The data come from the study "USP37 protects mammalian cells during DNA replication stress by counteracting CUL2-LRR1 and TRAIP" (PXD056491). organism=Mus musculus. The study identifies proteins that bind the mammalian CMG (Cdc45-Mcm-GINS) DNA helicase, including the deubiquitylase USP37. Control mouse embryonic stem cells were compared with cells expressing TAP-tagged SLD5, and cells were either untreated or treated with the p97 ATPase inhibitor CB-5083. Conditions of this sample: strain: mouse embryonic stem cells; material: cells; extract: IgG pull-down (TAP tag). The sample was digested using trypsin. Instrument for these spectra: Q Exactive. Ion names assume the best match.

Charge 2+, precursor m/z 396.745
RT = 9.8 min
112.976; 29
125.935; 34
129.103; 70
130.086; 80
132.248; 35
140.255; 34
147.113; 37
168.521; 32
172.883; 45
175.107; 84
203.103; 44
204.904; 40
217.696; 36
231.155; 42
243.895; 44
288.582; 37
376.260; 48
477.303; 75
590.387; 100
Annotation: 147.113 is y1, 376.260 is y3, 477.303 is y4, 590.387 is y5, 203.103 is b2, 129.103 is y1-18, 130.086 is y1-17, 175.107 is a2
Proposed peptide: TTITTKK
Confidence: 95%
Elemental formula: C34H65N9O12; Calculated mass: 791.4753 Da; Share of listed intensity explained: 57%; Taxon: Mus musculus; Order not shown by the fragments: T5-K6